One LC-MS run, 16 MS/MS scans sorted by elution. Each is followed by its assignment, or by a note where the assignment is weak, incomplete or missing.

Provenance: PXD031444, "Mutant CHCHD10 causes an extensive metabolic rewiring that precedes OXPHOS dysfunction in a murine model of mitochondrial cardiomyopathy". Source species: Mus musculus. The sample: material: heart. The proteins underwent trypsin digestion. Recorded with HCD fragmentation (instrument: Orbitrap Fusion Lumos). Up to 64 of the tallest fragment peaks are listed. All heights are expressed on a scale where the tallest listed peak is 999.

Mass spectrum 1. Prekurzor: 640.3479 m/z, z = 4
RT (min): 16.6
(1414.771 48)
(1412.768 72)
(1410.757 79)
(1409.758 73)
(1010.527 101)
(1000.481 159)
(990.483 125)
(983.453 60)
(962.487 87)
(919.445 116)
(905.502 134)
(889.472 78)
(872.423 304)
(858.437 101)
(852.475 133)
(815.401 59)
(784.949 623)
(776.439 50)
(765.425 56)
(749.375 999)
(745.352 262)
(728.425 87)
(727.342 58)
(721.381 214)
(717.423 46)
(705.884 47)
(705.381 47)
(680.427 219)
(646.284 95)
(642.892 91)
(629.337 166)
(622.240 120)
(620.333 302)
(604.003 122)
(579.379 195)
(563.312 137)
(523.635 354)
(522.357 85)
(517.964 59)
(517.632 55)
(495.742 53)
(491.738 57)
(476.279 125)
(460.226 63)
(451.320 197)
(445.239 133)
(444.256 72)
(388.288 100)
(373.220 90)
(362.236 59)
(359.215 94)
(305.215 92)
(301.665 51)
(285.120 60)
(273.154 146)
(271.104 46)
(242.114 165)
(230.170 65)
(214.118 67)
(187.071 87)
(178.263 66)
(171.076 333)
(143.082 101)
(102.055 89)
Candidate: (+304.21)-GNSGEP(+15.99)GAP(+15.99)GNK(+304.21)GDTGAK(+304.21)
ID confidence: 75%
Competing matches: none found
Fragment assignments: 451.32: y1, 522.36: y2, 579.38: y3, 680.43: y4, 852.48: y6, 642.89: y7²⁺, 728.43: y9²⁺, 784.95: y10²⁺, 523.64: y10³⁺, 905.50: y13²⁺, 604.00: y13³⁺, 362.24: b1, 476.28: b2, 563.31: b3, 620.33: b4, 749.38: b5, 919.45: b7, 990.48: b8, 776.44: y10-NH3²⁺, 721.38: a5, 962.49: a8, 143.08: int P(+15.99)G-CO, 171.08: int P(+15.99)G, 187.07: int GE, 242.11: int P(+15.99)GA, 285.12: int P(+15.99)GN, 717.42: int P(+15.99)GNK(+304.21), 889.47: int P(+15.99)GNK(+304.21)GD, 102.06: immonium E, 305.22: whole tag

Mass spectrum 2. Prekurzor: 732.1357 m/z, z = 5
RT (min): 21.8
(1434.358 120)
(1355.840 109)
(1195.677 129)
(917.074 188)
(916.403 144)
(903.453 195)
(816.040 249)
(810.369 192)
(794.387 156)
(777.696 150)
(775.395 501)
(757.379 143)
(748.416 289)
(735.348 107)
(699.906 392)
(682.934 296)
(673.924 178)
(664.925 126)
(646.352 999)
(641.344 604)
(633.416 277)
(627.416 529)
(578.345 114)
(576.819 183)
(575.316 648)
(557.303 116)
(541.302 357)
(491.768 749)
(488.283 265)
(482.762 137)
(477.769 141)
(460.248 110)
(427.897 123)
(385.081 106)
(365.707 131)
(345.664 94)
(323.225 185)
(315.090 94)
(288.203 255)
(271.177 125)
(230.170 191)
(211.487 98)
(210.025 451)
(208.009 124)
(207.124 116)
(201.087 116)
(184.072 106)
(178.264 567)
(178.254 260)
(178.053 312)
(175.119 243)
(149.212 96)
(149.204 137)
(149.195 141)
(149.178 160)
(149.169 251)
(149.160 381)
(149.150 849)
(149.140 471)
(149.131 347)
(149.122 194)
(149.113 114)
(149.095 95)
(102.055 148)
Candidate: (+304.21)-TAM(+15.99)STPHVAEPAENEHDEQDENGAEASAELR isolated at M+1
ID confidence: 75%
Competing matches: (+304.21)-TAM(+15.99)STPHVAEPAENEHDEQDEN(+0.98)GAEASAELR - 5%
The 1 Da shift has two readings: isotope or deamidation.
Fragment assignments (top candidate): 175.12: y1, 288.20: y2, 488.28: y4, 575.32: y5, 646.35: y6, 775.40: y7, 903.45: y9, 916.40: y25³⁺, 757.38: b12²⁺, 271.18: y2-NH3, 557.30: y5-H2O, 748.42: b5-CH4SO, 102.06: immonium E

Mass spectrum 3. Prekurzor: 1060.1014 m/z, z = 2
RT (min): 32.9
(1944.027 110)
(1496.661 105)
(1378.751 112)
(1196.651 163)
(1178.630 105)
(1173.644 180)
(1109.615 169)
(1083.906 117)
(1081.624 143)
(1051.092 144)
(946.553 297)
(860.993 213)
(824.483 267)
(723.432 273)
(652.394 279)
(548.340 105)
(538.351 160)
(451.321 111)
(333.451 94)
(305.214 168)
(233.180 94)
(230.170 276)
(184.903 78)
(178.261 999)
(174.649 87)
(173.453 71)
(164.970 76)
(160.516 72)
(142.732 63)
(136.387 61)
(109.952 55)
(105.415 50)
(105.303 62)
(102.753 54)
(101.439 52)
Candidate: IVADK(+304.21)DYSVTANSK(+304.21)
ID confidence: 99%
Competing matches: none found
Fragment assignments: 451.32: y1, 538.35: y2, 652.39: y3, 723.43: y4, 824.48: y5, 1173.64: y8, 860.99: y10²⁺, 946.55: b6, 1109.62: b7, 1196.65: b8, 1178.63: b8-H2O, 1378.75: b10-H2O, 1081.62: a7, 1051.09: precursor-H2O²⁺, 548.34: int DK(+304.21), 305.21: whole tag

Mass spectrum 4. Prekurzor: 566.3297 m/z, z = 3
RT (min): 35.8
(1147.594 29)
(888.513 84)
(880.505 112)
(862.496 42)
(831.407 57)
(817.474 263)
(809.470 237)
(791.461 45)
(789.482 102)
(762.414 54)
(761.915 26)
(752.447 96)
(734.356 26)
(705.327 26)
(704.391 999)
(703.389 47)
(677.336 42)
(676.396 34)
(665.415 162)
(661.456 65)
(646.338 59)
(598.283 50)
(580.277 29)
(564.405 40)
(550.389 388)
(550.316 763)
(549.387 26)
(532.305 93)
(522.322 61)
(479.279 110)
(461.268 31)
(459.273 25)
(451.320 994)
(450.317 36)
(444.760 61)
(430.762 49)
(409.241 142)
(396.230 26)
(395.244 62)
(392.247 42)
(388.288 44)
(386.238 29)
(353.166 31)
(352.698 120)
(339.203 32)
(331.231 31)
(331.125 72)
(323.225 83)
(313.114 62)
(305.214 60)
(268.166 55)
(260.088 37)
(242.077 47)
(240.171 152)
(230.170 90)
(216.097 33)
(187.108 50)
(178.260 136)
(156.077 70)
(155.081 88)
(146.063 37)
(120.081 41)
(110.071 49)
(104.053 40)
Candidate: (+304.21)-SSAPGIAGSDVK(+304.21)
ID confidence: 99%
Competing matches: none found
Termini: one end was not made by the enzyme
Fragment assignments: 451.32: y1, 550.39: y2, 665.42: y3, 752.45: y4, 809.47: y5, 880.51: y6, 392.25: b1, 479.28: b2, 550.32: b3, 704.39: b5, 817.47: b6, 888.51: b7, 1147.59: b10, 791.46: y5-H2O, 396.23: y5-H2O²⁺, 862.50: y6-H2O, 461.27: b2-H2O, 532.31: b3-H2O, 522.32: a3, 676.40: a5, 789.48: a6, 155.08: int PG, 216.10: int AGS, 242.08: int GSD-H2O, 260.09: int GSD, 268.17: int PGI, 331.13: int AGSD, 339.20: int APGI, 305.21: whole tag

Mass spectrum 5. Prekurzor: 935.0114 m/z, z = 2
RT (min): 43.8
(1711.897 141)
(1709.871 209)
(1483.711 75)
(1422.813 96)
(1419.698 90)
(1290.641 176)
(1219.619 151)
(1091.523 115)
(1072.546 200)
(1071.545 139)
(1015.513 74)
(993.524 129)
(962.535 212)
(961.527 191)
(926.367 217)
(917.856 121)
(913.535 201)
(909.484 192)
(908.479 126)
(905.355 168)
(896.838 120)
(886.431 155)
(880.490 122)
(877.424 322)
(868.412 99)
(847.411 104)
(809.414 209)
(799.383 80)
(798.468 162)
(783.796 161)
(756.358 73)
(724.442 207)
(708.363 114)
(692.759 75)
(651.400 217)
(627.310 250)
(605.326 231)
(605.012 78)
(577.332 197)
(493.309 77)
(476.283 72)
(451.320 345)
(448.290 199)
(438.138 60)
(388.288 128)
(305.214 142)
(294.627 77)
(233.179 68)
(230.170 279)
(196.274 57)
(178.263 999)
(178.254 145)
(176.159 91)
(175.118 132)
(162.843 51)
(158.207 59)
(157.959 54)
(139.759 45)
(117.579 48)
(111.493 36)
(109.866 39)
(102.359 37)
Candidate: C(+57.02)DK(+304.21)TVYFAEK(+304.21)
ID confidence: 99%
Competing matches: none found
Fragment assignments: 451.32: y1, 651.40: y3, 798.47: y4, 961.53: y5, 708.36: b3, 809.41: b4, 908.48: b5, 1071.55: b6, 880.49: a5, 305.21: whole tag, 962.54: y5 isotope

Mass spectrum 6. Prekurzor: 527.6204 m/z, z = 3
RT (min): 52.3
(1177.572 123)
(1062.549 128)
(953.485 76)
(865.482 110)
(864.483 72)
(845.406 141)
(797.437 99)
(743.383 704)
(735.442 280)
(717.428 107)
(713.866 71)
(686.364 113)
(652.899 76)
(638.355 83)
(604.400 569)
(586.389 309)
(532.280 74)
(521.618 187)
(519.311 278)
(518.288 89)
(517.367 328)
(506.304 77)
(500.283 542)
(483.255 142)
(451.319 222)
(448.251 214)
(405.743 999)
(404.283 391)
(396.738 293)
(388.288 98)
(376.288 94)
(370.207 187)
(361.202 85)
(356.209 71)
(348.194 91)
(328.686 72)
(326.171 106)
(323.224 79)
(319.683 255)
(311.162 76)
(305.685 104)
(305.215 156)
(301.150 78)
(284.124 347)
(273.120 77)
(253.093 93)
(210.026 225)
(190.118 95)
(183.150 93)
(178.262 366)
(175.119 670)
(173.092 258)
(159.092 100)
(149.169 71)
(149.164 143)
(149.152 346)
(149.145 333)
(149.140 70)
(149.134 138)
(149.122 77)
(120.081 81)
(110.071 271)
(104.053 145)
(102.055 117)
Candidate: (+304.21)-VDHT(-18.01)VGWPLDR
ID confidence: 55%
Competing matches: (+304.21)-VD(-18.01)HTVGWPLDR - 10%
The doubt is over which residue is modified.
Fragment assignments (top candidate): 175.12: y1, 500.28: y4, 686.36: y5, 743.38: y6, 1062.55: y9, 1177.57: y10, 404.28: b1, 519.31: b2, 328.69: b3²⁺, 370.21: b4²⁺, 448.25: b6²⁺, 273.12: y2-NH3, 483.26: y4-NH3, 638.36: b3-H2O, 319.68: b3-H2O²⁺, 361.20: b4-H2O²⁺, 532.28: b7-H2O²⁺, 376.29: a1, 521.62: precursor-H2O³⁺, 326.17: int PLD, 110.07: immonium H, 159.09: immonium W, 305.22: whole tag

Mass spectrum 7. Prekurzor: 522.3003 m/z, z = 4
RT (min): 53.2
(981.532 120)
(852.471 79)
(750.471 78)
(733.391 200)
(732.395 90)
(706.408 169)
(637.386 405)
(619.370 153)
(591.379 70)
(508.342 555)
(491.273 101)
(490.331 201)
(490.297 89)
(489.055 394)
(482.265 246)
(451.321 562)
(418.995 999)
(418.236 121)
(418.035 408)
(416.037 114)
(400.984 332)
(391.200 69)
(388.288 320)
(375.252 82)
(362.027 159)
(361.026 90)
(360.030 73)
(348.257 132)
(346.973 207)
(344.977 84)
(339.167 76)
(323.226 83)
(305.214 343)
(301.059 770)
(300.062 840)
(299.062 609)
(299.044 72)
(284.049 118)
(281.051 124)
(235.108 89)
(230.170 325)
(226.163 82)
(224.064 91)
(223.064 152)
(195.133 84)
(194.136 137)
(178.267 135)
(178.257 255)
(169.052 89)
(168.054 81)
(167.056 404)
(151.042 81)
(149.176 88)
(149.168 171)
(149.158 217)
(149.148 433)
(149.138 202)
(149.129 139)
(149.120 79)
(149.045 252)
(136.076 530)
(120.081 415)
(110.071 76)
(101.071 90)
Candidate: K(+304.21)GTDFQLNQLEGK(+304.21)
ID confidence: 95%
Competing matches: none found
Fragment assignments: 451.32: y1, 226.16: y1²⁺, 508.34: y2, 637.39: y3, 750.47: y4, 490.33: b2, 591.38: b3, 706.41: b4, 981.53: b6, 491.27: b6²⁺, 619.37: y3-H2O, 418.24: b5-H2O²⁺, 482.27: b6-H2O²⁺, 101.07: immonium Q, 120.08: immonium F, 305.21: whole tag

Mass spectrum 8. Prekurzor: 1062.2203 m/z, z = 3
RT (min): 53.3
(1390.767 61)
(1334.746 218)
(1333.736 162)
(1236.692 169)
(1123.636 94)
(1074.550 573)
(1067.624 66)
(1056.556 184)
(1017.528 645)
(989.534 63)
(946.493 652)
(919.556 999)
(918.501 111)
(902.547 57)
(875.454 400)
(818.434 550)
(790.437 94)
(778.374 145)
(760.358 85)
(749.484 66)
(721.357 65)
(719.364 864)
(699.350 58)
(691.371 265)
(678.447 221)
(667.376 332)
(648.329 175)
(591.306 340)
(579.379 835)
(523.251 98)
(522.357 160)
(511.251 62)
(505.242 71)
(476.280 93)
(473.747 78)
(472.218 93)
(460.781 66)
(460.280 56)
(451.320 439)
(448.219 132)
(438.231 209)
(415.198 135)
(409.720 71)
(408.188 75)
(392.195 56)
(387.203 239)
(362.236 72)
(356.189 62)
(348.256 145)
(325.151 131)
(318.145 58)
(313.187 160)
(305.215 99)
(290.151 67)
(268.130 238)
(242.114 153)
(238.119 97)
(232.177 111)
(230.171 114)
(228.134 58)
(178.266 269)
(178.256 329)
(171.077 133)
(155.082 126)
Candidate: (+304.21)-GNDGAVGAAGPP(+15.99)GPTGPTGPP(+15.99)GFP(+15.99)GAVGAK(+304.21)
ID confidence: 60%
Competing matches: none found
Fragment assignments: 451.32: y1, 522.36: y2, 579.38: y3, 678.45: y4, 749.48: y5, 919.56: y7, 460.28: y7²⁺, 1123.64: y9, 1236.69: y10, 1333.74: y11, 667.38: y11²⁺, 1390.77: y12, 362.24: b1, 476.28: b2, 591.31: b3, 648.33: b4, 719.36: b5, 818.43: b6, 875.45: b7, 946.49: b8, 1017.53: b9, 1074.55: b10, 691.37: a5, 790.44: a6, 918.50: a8, 989.53: a9, 1056.56: precursor-NH3³⁺, 155.08: int GP, 171.08: int P(+15.99)G, 228.13: int GAV, 242.11: int P(+15.99)GA, 268.13: int GPP(+15.99), 318.15: int P(+15.99)GF, 325.15: int GPP(+15.99)G, 415.20: int PP(+15.99)GF, 511.25: int PTGPTG, 523.25: int PP(+15.99)GPTG, 305.22: whole tag, 460.78: y7²⁺ isotope, 1334.75: y11 isotope

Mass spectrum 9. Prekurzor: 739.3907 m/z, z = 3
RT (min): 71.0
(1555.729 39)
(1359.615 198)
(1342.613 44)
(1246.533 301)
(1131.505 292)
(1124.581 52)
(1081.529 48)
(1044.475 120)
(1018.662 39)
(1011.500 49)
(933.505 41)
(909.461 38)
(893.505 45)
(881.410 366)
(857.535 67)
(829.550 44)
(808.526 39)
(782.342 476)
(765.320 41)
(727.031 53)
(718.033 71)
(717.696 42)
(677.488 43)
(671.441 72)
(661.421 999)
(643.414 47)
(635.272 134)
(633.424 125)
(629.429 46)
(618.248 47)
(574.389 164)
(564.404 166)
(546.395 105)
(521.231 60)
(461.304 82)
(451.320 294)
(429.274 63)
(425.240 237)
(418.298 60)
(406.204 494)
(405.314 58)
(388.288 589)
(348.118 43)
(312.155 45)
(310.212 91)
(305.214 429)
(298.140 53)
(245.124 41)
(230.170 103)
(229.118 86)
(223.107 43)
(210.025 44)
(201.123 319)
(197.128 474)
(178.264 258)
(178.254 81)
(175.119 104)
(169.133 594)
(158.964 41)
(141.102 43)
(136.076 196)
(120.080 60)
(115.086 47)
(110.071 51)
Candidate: DLK(+304.21)PVLDSYVFNDGSSR
ID confidence: 99%
Competing matches: none found
Fragment assignments: 175.12: y1, 406.20: y4, 521.23: y5, 635.27: y6, 782.34: y7, 881.41: y8, 1044.48: y9, 1131.51: y10, 1246.53: y11, 1359.62: y12, 1555.73: y14, 229.12: b2, 661.42: b3, 857.54: b5, 429.27: b5²⁺, 245.12: y2-NH3, 618.25: y6-NH3, 765.32: y7-NH3, 643.41: b3-H2O, 201.12: a2, 633.42: a3, 829.55: a5, 169.13: int PV-CO, 197.13: int PV, 310.21: int PVL, 425.24: int PVLD, 546.40: int LK(+304.21), 629.43: int K(+304.21)PV, 120.08: immonium F, 136.08: immonium Y, 305.21: whole tag

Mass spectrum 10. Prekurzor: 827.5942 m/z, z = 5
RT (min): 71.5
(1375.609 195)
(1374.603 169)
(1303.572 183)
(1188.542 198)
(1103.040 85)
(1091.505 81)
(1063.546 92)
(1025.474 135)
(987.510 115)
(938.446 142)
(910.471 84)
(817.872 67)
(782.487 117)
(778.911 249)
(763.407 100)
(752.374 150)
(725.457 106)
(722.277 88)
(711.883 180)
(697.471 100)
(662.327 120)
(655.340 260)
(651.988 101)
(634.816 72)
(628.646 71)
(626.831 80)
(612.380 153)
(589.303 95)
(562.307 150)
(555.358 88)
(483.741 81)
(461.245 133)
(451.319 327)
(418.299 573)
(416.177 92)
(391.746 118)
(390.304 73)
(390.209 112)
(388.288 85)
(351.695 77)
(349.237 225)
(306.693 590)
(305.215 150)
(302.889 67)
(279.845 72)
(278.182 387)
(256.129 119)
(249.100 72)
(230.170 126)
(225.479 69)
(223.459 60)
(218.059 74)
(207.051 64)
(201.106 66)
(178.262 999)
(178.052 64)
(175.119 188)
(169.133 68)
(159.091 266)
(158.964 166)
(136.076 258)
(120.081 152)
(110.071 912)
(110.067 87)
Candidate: (+304.21)-LHGLGPEDEGIYHC(+57.02)APSAWVQHADYSWYQAGSAR isolated at M+1
ID confidence: 98%
Competing matches: none found
Fragment assignments: 175.12: y1, 390.21: y4, 461.25: y5, 589.30: y6, 752.37: y7, 938.45: y8, 1025.47: y9, 1188.54: y10, 1303.57: y11, 1374.60: y12, 418.30: b1, 555.36: b2, 278.18: b2²⁺, 612.38: b3, 306.69: b3²⁺, 725.46: b4, 782.49: b5, 391.75: b5²⁺, 562.31: b8²⁺, 626.83: b9²⁺, 655.34: b10²⁺, 711.88: b11²⁺, 651.99: b15³⁺, 390.30: a1, 697.47: a4, 256.13: int APS, 110.07: immonium H, 136.08: immonium Y, 159.09: immonium W, 305.22: whole tag, 1375.61: y12 isotope

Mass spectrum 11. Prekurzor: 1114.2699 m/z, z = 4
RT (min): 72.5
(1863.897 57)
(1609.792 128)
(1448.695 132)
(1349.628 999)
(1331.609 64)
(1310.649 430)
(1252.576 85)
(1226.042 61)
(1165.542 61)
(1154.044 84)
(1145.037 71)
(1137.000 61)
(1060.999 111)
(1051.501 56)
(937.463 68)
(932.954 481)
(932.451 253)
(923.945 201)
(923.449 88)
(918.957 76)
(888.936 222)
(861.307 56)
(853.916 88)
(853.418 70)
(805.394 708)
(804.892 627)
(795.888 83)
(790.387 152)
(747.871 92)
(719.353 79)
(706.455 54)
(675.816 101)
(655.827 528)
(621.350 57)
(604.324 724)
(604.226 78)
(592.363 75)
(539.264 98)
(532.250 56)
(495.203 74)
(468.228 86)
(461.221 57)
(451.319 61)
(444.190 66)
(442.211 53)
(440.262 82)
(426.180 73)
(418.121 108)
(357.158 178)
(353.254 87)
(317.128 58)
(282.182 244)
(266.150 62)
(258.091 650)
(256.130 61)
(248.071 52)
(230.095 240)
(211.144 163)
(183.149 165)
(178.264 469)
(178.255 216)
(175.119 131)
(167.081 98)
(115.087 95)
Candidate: (+304.21)-C(+57.02)RPGFVSSDPSNPASPC(+57.02)VSC(+57.02)PC(+57.02)PLAVPSNNFADGC(+57.02)VLR isolated at M+1
ID confidence: 99%
Competing matches: none found
Fragment assignments: 175.12: y1, 604.32: y5, 719.35: y6, 790.39: y7, 937.46: y8, 1051.50: y9, 1165.54: y10, 1252.58: y11, 1349.63: y12, 1448.70: y13, 621.35: b2, 1310.65: b9, 655.83: b9²⁺, 747.87: b11²⁺, 804.89: b12²⁺, 853.42: b13²⁺, 888.94: b14²⁺, 1863.90: b15, 932.45: b15²⁺, 1061.00: b17²⁺, 1154.04: b19²⁺, 1331.61: y12-H2O, 795.89: b12-H2O²⁺, 923.45: b15-H2O²⁺, 923.95: b15-NH3²⁺, 1145.04: b19-H2O²⁺, 183.15: int PL-CO, 211.14: int PL, 230.10: int PC(+57.02)-CO, 248.07: int SC(+57.02), 256.13: int PAS, 258.09: int PC(+57.02), 282.18: int PLA, 317.13: int GC(+57.02)V, 357.16: int PC(+57.02)V, 418.12: int C(+57.02)PC(+57.02), 442.21: int C(+57.02)PLA, 444.19: int SPC(+57.02)V, 468.23: int PC(+57.02)PL, 539.26: int PC(+57.02)PLA, 604.23: int PC(+57.02)VSC(+57.02), 805.39: b12²⁺ isotope, 853.92: b13²⁺ isotope, 932.95: b15²⁺ isotope

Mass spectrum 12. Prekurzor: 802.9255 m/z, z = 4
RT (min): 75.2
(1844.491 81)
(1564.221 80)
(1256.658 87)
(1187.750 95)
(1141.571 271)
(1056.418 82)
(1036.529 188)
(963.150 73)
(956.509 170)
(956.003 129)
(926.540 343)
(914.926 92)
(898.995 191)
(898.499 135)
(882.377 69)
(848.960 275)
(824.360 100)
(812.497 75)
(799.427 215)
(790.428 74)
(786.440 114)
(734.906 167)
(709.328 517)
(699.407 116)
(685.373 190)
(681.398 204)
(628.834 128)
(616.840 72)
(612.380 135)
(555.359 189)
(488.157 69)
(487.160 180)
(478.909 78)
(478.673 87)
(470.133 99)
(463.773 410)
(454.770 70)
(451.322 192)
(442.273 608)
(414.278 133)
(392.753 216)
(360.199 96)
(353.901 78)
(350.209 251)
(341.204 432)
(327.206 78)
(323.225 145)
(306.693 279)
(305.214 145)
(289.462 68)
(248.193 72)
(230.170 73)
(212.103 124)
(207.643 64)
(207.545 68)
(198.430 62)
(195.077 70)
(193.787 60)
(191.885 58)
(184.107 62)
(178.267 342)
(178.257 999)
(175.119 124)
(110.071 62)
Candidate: (+304.21)-HIGSINPNC(+57.02)DVVEVIK(+304.21)DGYENAR isolated at M+1
ID confidence: 99%
Competing matches: none found
Fragment assignments: 175.12: y1, 360.20: y3, 709.33: y6, 824.36: y7, 1256.66: y8, 628.83: y8²⁺, 685.37: y9²⁺, 734.91: y10²⁺, 799.43: y11²⁺, 848.96: y12²⁺, 898.50: y13²⁺, 956.00: y14²⁺, 1141.57: y17²⁺, 442.27: b1, 555.36: b2, 612.38: b3, 306.69: b3²⁺, 699.41: b4, 350.21: b4²⁺, 812.50: b5, 926.54: b6, 463.77: b6²⁺, 790.43: y11-H2O²⁺, 681.40: b4-H2O, 341.20: b4-H2O²⁺, 454.77: b6-H2O²⁺, 414.28: a1, 184.11: int NP-CO, 212.10: int NP, 487.16: int PNC(+57.02)D, 110.07: immonium H, 305.21: whole tag, 899.00: y13²⁺ isotope, 956.51: y14²⁺ isotope

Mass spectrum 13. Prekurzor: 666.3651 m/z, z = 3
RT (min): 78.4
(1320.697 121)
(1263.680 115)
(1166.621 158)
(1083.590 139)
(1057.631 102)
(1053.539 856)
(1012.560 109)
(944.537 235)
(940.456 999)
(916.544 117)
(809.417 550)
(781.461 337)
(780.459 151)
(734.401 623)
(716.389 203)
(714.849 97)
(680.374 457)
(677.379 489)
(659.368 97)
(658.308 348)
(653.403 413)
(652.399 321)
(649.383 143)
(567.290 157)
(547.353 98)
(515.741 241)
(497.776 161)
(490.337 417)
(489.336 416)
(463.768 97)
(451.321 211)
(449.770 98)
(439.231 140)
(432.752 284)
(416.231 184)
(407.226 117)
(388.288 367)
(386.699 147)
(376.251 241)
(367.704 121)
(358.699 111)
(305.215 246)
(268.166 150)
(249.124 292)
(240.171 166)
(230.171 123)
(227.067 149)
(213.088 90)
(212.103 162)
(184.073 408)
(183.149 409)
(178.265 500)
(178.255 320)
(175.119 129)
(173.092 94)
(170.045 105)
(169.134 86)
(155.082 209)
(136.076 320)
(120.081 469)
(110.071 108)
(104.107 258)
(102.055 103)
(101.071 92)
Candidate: (+304.21)-SGK(+100.02)GPILMELQTYR
ID confidence: 85%
Competing matches: none found
Fragment assignments: 175.12: y1, 439.23: y3, 567.29: y4, 680.37: y5, 809.42: y6, 940.46: y7, 1053.54: y8, 1166.62: y9, 1263.68: y10, 1320.70: y11, 677.38: b3, 734.40: b4, 367.70: b4²⁺, 416.23: b5²⁺, 944.54: b6, 1057.63: b7, 716.39: b4-H2O, 358.70: b4-H2O²⁺, 407.23: b5-H2O²⁺, 463.77: b6-H2O²⁺, 649.38: a3, 916.54: a6, 155.08: int GP, 268.17: int GPI, 101.07: immonium Q, 102.06: immonium E, 136.08: immonium Y, 305.22: whole tag

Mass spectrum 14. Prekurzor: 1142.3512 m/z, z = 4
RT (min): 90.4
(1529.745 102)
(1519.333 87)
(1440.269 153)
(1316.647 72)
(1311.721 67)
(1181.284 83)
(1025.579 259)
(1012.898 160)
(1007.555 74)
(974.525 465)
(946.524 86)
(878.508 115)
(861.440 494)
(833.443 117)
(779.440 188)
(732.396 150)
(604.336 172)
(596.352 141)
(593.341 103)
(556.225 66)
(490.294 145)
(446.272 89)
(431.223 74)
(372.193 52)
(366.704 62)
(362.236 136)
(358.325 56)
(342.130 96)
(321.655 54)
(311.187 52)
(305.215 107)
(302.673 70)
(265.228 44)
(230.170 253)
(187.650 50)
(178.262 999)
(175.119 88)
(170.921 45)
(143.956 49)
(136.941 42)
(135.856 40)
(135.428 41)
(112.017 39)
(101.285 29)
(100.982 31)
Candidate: (+304.21)-GQNQELPEDVDPAK(+304.21)K(+304.21)EN(+0.98)YLSEQDFVSVFGITR
ID confidence: 75%
Competing matches: (+304.21)-GQNQELPEDVDPAK(+304.21)K(+304.21)ENYLSEQ(+0.98)DFVSVFGITR - 15%
Fragment assignments (top candidate): 175.12: y1, 446.27: y4, 593.34: y5, 779.44: y7, 878.51: y8, 1025.58: y9, 1519.33: y21²⁺, 362.24: b1, 490.29: b2, 604.34: b3, 732.40: b4, 861.44: b5, 974.53: b6, 1529.75: b11, 1181.28: b23³⁺, 833.44: a5, 946.52: a6, 342.13: int PED, 556.23: int PEDVD, 305.22: whole tag

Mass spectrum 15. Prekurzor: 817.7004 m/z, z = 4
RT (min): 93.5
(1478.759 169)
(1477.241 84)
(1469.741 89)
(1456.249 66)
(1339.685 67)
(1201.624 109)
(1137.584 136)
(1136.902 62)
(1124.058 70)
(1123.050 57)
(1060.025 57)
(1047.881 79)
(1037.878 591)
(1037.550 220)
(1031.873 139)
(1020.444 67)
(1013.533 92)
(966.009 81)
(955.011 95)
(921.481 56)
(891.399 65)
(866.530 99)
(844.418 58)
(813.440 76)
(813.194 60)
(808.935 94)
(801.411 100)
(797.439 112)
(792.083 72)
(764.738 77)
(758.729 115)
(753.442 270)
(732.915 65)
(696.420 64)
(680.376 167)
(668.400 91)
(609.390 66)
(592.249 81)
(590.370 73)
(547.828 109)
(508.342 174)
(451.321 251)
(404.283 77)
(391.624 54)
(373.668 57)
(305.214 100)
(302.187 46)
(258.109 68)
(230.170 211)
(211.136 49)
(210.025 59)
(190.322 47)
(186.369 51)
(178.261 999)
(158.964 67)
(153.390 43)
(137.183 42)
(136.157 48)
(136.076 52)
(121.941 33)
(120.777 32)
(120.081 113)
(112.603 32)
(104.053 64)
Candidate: (+304.21)-ENK(+304.21)NLQEEISDLTEQLGSTGK(+304.21) with a sodium ion in place of a proton (+21.982 Da); the site is not settled
ID confidence: 90%
Competing matches: none found
Fragment assignments: 451.32: y1, 508.34: y2, 609.39: y3, 696.42: y4, 753.44: y5, 866.53: y6, 680.38: y10²⁺, 547.83: b4²⁺, 668.40: b6²⁺, 732.92: b7²⁺, 797.44: b8²⁺, 955.01: b11²⁺, 1137.58: b14²⁺, 1201.62: b15²⁺, 813.19: precursor-H2O⁴⁺, 813.44: precursor-NH3⁴⁺, 305.21: whole tag

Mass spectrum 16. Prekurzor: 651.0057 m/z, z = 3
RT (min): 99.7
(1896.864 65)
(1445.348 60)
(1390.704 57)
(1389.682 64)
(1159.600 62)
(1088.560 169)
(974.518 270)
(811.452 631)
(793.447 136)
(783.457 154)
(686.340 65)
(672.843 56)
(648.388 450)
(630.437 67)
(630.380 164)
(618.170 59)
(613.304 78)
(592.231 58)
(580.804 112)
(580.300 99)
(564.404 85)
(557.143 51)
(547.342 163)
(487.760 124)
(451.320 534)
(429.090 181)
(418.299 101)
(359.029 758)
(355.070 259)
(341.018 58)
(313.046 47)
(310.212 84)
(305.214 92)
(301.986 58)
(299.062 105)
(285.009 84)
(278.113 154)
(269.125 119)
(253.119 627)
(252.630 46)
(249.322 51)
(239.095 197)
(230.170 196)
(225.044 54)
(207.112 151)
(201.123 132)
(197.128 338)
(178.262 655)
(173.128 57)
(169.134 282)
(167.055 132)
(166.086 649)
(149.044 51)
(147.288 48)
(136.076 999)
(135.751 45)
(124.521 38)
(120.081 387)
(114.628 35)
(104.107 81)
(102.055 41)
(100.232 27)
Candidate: (+304.21)-LETYYNATEPVISF
ID confidence: 99%
Competing matches: none found
Termini: one end was not made by the enzyme
Fragment assignments: 166.09: y1, 253.12: y2, 418.30: b1, 547.34: b2, 648.39: b3, 811.45: b4, 974.52: b5, 1088.56: b6, 1159.60: b7, 1389.68: b9, 630.38: b3-H2O, 793.45: b4-H2O, 783.46: a4, 169.13: int PV-CO, 173.13: int IS-CO, 197.13: int PV, 201.12: int IS, 278.11: int YN, 310.21: int PVI, 102.06: immonium E, 120.08: immonium F, 136.08: immonium Y, 305.21: whole tag